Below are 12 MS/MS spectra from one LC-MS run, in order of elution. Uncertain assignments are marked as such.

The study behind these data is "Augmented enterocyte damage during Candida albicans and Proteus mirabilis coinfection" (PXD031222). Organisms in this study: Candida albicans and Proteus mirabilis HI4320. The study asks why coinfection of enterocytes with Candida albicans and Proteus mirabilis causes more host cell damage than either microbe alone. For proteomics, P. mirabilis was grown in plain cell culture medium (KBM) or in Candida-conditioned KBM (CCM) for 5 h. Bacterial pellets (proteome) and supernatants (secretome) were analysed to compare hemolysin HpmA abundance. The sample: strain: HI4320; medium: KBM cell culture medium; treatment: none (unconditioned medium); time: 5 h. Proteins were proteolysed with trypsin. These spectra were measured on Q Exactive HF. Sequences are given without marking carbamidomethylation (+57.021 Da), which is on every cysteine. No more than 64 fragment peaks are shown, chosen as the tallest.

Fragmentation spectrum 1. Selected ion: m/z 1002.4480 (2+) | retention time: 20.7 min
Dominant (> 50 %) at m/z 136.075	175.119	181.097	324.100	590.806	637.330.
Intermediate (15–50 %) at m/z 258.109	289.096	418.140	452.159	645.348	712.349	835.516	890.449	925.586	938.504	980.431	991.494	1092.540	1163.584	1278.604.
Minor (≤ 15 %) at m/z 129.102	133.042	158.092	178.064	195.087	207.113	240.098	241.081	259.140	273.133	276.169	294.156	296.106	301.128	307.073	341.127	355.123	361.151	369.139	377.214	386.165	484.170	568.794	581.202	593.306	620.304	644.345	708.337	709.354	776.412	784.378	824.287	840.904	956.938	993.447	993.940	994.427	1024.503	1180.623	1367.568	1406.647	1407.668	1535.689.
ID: YCQEQDATTNRPYTTR - secure, 99%
Bond coverage: 8 of 15
Order not fixed by the main ion series: Y1-C2, Q5-D6, A7-R11, P12-Y13
Interpreted peaks: y5 637.330, y10++ 590.806, y1 175.119, immonium Y 136.075, b2 324.100, y10-NH3 1163.584, internal CQ 289.096, y11-NH3 1278.604, b3 452.159, y9-NH3 1092.540, y8-NH3 991.494, y12++ 712.349, internal CQE 418.140, internal QE 258.109, y7-NH3 890.449, prec-NH3++ 993.940, b4 581.202, y2 276.169, y6-NH3 776.412, y5-NH3 620.304, y3 377.214, prec-H2O++ 993.447, b6 824.287, a2 296.106, y2-NH3 259.140, b11 1367.568, internal QE-H2O 240.098, y1-NH3 158.092, internal QEQ 386.165, immonium C(cam) 133.042, y14++ 840.904

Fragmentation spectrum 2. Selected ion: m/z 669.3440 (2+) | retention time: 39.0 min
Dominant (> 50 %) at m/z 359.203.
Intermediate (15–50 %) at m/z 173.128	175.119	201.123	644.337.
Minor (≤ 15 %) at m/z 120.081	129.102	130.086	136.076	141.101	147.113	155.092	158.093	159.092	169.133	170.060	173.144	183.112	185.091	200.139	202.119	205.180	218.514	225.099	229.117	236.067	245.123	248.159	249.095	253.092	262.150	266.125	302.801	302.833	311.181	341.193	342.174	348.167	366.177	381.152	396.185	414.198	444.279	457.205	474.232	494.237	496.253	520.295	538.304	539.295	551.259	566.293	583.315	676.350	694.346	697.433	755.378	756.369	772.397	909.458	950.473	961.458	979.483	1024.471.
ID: SLLDHQGIDPSR - secure, 99%
Bond coverage: 9 of 11
Order not fixed by the main ion series: S1-L2, G7-I8
Interpreted peaks: y3 359.203, a2 173.128, y1 175.119, y6 644.337, b2 201.123, y7 772.397, internal DH 253.092, y3-NH3 342.174, y8 909.458, internal DH-CO 225.099, b5 566.293, internal HQ 266.125, y3-H2O 341.193, y9 1024.471, y1-NH3 158.093, internal LDH 366.177, b9 979.483, y4 474.232, b6 694.346, internal LDHQ 494.237, internal DHQ 381.152, internal PS 185.091, y2-NH3 245.123, y7-NH3 755.378, y2 262.150, b2-H2O 183.112, internal QGID 414.198, b9-H2O 961.458, b6-H2O 676.350, y4-NH3 457.205, internal LD 229.117

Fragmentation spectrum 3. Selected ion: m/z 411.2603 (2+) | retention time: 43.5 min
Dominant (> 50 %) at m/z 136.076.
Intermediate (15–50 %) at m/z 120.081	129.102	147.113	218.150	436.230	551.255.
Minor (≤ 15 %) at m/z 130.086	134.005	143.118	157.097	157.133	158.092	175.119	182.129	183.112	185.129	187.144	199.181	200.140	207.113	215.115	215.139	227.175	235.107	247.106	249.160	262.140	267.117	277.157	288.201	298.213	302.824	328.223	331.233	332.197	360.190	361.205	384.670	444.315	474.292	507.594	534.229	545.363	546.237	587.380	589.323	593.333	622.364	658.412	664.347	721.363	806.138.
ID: LYTIIAK - secure, 98%
Bond coverage: 5 of 6
Order not fixed by the main ion series: L1-Y2
Interpreted peaks: immonium Y 136.076, y1-H2O 129.102, y1 147.113, y2 218.150, a2 249.160, b3-H2O 360.190, y1-NH3 130.086, y3 331.233, y5 545.363, y2-H2O 200.140, internal IIA 298.213, internal TII 328.223, b2 277.157, y4 444.315

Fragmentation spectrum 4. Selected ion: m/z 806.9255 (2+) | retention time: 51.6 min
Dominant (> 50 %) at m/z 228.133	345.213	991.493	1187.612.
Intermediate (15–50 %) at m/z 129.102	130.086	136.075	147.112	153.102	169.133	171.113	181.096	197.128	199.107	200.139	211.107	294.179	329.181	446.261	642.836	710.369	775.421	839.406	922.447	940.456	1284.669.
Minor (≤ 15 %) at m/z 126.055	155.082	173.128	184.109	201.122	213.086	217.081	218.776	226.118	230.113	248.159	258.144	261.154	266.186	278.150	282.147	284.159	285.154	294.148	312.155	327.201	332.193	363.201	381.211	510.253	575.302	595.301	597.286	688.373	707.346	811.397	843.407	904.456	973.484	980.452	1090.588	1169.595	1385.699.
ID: VQTPPVSESIETPTK - secure, 99%
Bond coverage: 11 of 14
Order not fixed by the main ion series: V1-Q2, P5-V6, S9-I10
Interpreted peaks: b2 228.133, y3 345.213, y9 991.493, y11 1187.612, internal TP-CO 171.113, y1-H2O 129.102, b2-NH3 211.107, y12 1284.669, y4 446.261, internal PV-CO 169.133, b3 329.181, internal PPV 294.179, y1 147.112, y7 775.421, internal TP 199.107, y12++ 642.836, internal PV 197.128, internal TP-H2O 181.096, a2 200.139, y1-NH3 130.086, y2 248.159, y13 1385.699, internal PPVSE 510.253, y5 575.302, internal SI 201.122, b3-NH3 312.155, internal PPVS 381.211, internal QT 230.113, y3-H2O 327.201, y8 904.456, internal SI-CO 173.128, internal PPVSES 597.286, y11-H2O 1169.595, internal PVS 284.159, y9-H2O 973.484, internal SE 217.081

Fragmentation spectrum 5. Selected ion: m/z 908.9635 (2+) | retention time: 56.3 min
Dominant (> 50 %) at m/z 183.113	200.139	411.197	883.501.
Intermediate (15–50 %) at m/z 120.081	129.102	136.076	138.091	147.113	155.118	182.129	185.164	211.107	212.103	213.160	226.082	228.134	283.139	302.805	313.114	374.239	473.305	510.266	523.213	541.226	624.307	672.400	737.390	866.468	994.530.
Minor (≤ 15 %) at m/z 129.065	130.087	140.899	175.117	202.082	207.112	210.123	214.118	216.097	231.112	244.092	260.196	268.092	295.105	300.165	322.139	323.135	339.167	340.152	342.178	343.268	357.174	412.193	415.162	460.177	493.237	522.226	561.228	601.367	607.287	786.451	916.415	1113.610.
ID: QVENSFTQPNAQVNIK - secure, 99%
Bond coverage: 10 of 15
Order not fixed by the main ion series: Q1-V2, N4-Q8
Interpreted peaks: y8 883.501, a2 200.139, internal QPNA 411.197, immonium F 120.081, y3 374.239, b2 228.134, y1 147.113, y4 473.305, b2-NH3 211.107, internal PN 212.103, y1-H2O 129.102, internal EN-H2O 226.082, internal PNAQV 510.266, b5-NH3 541.226, internal PNAQVN 624.307, internal PNA 283.139, y6 672.400, y9-NH3 994.530, y8-NH3 866.468, b3-H2O 339.167, internal EN 244.092, y1-NH3 130.087, internal NS 202.082, b8-H2O 916.415, b2-H2O 210.123, y2 260.196, y5 601.367, y7 786.451, internal VN 214.118, b3 357.174, internal EN-CO 216.097, b3-NH3 340.152, internal QVN 342.178

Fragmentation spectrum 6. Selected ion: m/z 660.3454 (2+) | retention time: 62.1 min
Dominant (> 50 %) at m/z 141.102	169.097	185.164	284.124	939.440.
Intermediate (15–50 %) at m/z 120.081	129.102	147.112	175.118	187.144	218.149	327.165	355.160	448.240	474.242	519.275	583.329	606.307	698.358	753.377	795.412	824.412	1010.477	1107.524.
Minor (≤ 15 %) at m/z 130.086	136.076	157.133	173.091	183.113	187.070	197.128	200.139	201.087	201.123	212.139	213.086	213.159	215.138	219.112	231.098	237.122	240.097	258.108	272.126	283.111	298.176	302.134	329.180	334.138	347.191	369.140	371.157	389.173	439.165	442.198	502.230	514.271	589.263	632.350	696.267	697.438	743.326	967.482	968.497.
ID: LVPADAFSATEAK - secure, 99%
Bond coverage: 11 of 12
Order not fixed by the main ion series: L1-V2
Interpreted peaks: internal PAD 284.124, internal PA-CO 141.102, a2 185.164, y9 939.440, internal PA 169.097, y6 606.307, internal PADA 355.160, y2 218.149, y7 753.377, y10 1010.477, y8 824.412, y4 448.240, y1-H2O 129.102, y1 147.112, immonium F 120.081, y5 519.275, y11 1107.524, y1-NH3 130.086, b2 213.159, y3 347.191, y3-H2O 329.180, internal PADAF 502.230, internal ADA 258.108, internal AF 219.112, internal ATE 302.134, internal PADAFS 589.263, internal TE-H2O 213.086, internal TE 231.098, internal EA 201.087, y2-H2O 200.139, internal AD 187.070, internal AT 173.091, internal DAF 334.138, internal VP 197.128, y2-NH3 201.123

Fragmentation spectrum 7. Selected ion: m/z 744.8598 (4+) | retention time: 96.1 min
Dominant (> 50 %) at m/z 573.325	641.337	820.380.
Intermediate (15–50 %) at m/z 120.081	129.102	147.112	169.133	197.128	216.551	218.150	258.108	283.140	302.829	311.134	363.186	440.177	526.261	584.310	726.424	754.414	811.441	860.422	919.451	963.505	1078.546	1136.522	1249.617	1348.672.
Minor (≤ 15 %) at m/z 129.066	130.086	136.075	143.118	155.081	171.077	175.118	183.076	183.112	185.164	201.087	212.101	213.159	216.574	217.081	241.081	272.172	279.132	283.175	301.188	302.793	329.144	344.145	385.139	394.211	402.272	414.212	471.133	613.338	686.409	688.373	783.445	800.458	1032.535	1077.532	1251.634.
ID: ARGEVAGIGSEEEDDIVIFEGDRAENAK - probable, 90%
Bond coverage: 12 of 27
Order not fixed by the main ion series: A1-E4, V5-A6, S10-I16, F19-E20, G21-D22, R23-N26
Interpreted peaks: b7 641.337, a8 726.424, y10 1136.522, y1 147.112, b8 754.414, y11 1249.617, immonium F 120.081, y1-H2O 129.102, b9 811.441, b6 584.310, y12 1348.672, y8 860.422, y2 218.150, y1-NH3 130.086, a7 613.338, internal DDI 344.145, a9 783.445, b4 414.212, y6 688.373

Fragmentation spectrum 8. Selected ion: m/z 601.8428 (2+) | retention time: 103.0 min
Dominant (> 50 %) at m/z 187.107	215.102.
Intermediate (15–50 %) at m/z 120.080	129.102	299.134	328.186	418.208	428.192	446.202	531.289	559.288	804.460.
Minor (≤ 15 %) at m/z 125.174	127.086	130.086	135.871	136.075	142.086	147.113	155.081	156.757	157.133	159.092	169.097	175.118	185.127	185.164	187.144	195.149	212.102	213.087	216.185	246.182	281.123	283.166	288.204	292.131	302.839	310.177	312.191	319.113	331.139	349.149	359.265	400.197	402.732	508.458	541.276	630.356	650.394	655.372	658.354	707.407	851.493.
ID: DVLAPGGSFIVK - secure, 99%
Bond coverage: 7 of 11
Order not fixed by the main ion series: D1-V2, G6-F9
Interpreted peaks: a2 187.107, b2 215.102, b3 328.186, y8 804.460, internal PGGSF 446.202, internal PGGSFI 559.288, y1-H2O 129.102, immonium F 120.080, internal PGGS 299.134, y1 147.113, internal PGG 212.102, y7 707.407, internal PG-CO 127.086, internal AP 169.097, y2 246.182, y1-NH3 130.086, internal PG 155.081, internal LA 185.127, internal GGSF 349.149, internal LA-CO 157.133, y8++ 402.732, y3 359.265, b3-H2O 310.177, internal GSF 292.131

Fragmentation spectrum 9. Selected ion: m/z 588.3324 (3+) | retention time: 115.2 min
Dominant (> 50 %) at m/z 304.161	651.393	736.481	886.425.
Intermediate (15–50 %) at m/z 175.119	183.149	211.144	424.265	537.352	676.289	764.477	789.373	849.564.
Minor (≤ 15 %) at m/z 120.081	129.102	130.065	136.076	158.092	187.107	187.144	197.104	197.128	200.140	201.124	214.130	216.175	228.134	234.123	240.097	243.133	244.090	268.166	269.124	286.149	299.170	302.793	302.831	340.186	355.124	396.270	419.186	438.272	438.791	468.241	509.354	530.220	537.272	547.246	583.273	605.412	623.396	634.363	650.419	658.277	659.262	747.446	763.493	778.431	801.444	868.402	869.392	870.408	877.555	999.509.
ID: GRPIINLLPLEQDER - secure, 99%
Bond coverage: 12 of 14
Order not fixed by the main ion series: G1-R2, P3-I4
Interpreted peaks: y7 886.425, b6 651.393, a7 736.481, y2 304.161, b7 764.477, internal PI-CO 183.149, y1 175.119, y5 676.289, internal PI 211.144, a8 849.564, y6 789.373, b4 424.265, b5 537.352, y4 547.246, b8 877.555, b2-NH3 197.104, b2 214.130, a6 623.396, internal PLE 340.186, a5 509.354, y7-NH3 869.392, internal IN 228.134, y1-NH3 158.092, internal PLEQD 583.273, y3 419.186, internal IN-CO 200.140, a4 396.270, y4-NH3 530.220, internal LE 243.133, y5-NH3 659.262, y8 999.509, b7-NH3 747.446, internal QD 244.090, y2-H2O 286.149, internal PIIN 438.272, internal PLEQ 468.241, y5-H2O 658.277, b6-NH3 634.363

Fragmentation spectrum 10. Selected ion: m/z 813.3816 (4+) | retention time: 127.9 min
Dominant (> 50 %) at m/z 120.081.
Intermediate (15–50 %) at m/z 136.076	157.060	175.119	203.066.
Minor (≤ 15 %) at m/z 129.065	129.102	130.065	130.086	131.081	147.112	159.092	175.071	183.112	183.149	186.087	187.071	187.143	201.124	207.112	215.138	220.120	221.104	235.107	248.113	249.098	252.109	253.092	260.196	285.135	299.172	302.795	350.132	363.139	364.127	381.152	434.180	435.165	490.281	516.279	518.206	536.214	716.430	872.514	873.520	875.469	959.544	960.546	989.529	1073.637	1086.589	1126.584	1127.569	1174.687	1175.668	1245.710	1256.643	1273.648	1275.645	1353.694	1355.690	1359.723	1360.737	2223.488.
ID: SDFSGYDHNEQQGTINAIFHNGQTVTELK - probable, 90%
Bond coverage: 9 of 28
Order not fixed by the main ion series: S1-D2, S4-I18, G22-V25, T26-E27
Interpreted peaks: immonium F 120.081, b2 203.066, immonium Y 136.076, y1 147.112, y2 260.196, a2 175.071, y4 490.281, y1-H2O 129.102, y9 989.529, y1-NH3 130.086, internal INA 299.172, y10 1126.584, b3 350.132, internal HNE-H2O 363.139, y11 1273.648, internal HNE 381.152, y8 875.469

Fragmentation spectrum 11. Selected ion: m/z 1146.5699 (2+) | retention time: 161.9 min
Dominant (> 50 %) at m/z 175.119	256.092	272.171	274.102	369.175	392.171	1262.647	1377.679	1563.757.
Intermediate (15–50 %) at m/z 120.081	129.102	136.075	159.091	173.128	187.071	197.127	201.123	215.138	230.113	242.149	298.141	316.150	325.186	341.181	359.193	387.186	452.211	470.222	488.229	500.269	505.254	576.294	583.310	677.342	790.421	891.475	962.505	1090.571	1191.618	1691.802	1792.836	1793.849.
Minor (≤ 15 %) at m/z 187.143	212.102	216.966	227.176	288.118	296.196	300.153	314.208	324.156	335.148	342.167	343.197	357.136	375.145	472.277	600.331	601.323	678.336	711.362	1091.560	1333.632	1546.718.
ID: ADSLLTQWDATQATLTALGCR - secure, 99%
Bond coverage: 19 of 20
Order not fixed by the main ion series: A1-D2
Interpreted peaks: b3 274.102, y12 1262.647, y13 1377.679, y14 1563.757, b3-H2O 256.092, y1 175.119, y3 392.171, b4-H2O 369.175, y6 677.342, y9 962.505, y8 891.475, y5 576.294, b4 387.186, internal TQ 230.113, y11 1191.618, y4 505.254, a4 359.193, y10 1090.571, y7 790.421, internal SL 201.123, internal DSL-H2O 298.141, internal LT 215.138, b2 187.071, y15 1691.802, internal LTQ-H2O 325.186, internal SL-CO 173.128, y4-NH3 488.229, b5 500.269, b6-H2O 583.310, immonium W 159.091, internal LT-H2O 197.127, internal DSL 316.150, internal ALG 242.149, y3-NH3 375.145, y2 335.148, a5 472.277, internal TQ-H2O 212.102, internal LL 227.176, internal LTQ 343.197, b6 601.323, y14-NH3 1546.718, internal SLL-H2O 296.196, internal SLL 314.208, internal DAT 288.118, internal LT-CO 187.143, b7-H2O 711.362

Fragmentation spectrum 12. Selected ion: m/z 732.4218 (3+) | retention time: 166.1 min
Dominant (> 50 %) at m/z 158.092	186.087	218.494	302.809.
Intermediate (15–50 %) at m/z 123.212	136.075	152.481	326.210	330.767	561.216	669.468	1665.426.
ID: NAITDVNAAIALMLDKPAIIK - uncertain, 60%
Interpreted peaks: b2 186.087, a2 158.092, y6 669.468